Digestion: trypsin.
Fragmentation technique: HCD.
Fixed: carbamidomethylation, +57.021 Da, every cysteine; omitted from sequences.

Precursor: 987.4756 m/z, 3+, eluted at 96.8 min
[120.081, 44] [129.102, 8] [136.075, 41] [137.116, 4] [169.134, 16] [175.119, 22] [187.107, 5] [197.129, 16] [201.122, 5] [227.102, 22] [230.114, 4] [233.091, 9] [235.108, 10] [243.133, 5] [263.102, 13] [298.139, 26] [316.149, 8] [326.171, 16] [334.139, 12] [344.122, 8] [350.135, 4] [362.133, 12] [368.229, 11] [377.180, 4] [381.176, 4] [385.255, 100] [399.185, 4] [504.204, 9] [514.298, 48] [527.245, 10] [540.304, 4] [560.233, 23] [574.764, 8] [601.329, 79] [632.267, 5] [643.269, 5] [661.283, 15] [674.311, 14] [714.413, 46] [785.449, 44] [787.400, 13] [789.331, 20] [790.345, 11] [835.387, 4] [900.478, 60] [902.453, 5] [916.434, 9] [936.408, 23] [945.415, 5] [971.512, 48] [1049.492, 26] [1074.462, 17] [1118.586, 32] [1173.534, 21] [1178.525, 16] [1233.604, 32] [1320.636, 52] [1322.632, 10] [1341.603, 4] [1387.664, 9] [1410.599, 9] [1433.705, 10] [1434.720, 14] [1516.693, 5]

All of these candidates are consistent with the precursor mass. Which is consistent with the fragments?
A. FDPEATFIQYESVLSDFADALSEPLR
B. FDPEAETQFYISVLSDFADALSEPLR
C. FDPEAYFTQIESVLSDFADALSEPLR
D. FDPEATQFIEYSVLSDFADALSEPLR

The peptide is FDPEATQFIEYSVLSDFADALSEPLR (D). Counting the matched b and y ions gives 17 for A, 15 for B, 15 for C and 19 for D.

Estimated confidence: almost certain
Matched peaks:
120.081 imm(F)
136.075 imm(Y)
175.119 y1
187.107 SV internal
201.122 LS internal
227.102 PE internal
230.114 TQ internal
235.108 a2
243.133 IE internal
263.102 b2
298.139 PEA internal
316.149 LSD internal
334.139 DFA internal
350.135 SDF internal
368.229 y3-NH3
377.180 TQF internal
385.255 y3
399.185 PEAT internal
514.298 y4
527.245 PEATQ internal
560.233 b5
601.329 y5
643.269 b6-H2O
661.283 b6
674.311 PEATQF internal
714.413 y6
785.449 y7
789.331 b7
900.478 y8
936.408 b8
971.512 y9
1049.492 b9
1118.586 y10
1178.525 b10
1233.604 y11
1320.636 y12
1341.603 b11